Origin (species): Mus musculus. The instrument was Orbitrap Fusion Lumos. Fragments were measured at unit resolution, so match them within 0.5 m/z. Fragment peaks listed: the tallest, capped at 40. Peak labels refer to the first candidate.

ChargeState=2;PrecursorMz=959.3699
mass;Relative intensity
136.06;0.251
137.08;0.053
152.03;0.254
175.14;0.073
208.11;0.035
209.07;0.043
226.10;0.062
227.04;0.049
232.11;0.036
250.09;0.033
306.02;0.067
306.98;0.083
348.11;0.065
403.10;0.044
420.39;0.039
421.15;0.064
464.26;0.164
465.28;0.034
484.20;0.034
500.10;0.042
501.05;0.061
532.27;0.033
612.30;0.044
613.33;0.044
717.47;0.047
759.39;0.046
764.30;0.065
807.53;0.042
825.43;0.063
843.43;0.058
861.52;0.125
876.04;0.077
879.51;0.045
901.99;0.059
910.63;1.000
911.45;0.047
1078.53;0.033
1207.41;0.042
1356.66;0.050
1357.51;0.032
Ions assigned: 175.14 y1 +R; 464.26 y4 +AMS; 764.30 y7 +GQD; 1078.53 y10 +GQE; 1207.41 y11 +E; 876.04 y15^2; 226.10 b2-H3PO4; 306.02 b2-H2O; 306.98 b2-NH3; 484.20 b4-H3PO4; 613.33 b5-H3PO4; 1356.66 b12-H3PO4; 910.63 precursor-H3PO4^2; 465.28 y4 iso1; 1357.51 b12-H3PO4 iso1
Candidate sequences:
1) S(ph)REEEEGQEGQDAMSR (0.99)
Mods: phosphorylation on S1 | Elemental formula: C69H113N24O36PS | Monoisotopic mass: 1916.7208 Da | Organism: Mus musculus | Order not fixed by the main ion series: R2-E5, G7-E9, G10-D12, A13-S15